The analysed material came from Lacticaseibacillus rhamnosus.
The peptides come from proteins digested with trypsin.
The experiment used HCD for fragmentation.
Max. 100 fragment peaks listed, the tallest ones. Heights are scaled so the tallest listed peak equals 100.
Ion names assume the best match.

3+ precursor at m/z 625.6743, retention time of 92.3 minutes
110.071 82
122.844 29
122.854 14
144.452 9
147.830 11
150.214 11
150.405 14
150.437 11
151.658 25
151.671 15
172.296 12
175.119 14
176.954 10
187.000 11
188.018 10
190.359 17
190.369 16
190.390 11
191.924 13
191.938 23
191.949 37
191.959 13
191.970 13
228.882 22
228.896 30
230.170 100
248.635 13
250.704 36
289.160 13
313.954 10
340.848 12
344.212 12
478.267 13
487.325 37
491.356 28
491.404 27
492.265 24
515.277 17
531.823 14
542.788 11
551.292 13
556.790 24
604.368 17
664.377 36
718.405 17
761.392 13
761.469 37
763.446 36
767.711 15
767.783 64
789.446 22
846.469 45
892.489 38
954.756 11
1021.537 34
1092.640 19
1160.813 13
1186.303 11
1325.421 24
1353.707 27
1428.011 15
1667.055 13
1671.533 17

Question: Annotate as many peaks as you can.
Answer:
175.119 y1+ +R
289.160 y2+ +N
551.292 y4+ +VY
664.377 y5+ +I
763.446 y6+ +V
892.489 y7+ +E
515.277 y8++ +H
344.212 b1+ +[TMT6plex]-N
604.368 b3+ +FL
718.405 b4+ +N
789.446 b5+ +A
846.469 b6+ +G
492.265 b7++ +H
556.790 b8++ +E
110.071 imm. H
230.170 intact tag

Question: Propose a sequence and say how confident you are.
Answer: [TMT6plex]-NFLNAGHEVIVYNR
Match confidence: 99%

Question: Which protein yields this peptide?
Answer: NAD(P)-dependent oxidoreductase (CYJ91_05110, A0AAP8LW64), residues 21 to 34 (shared; other genes: 2).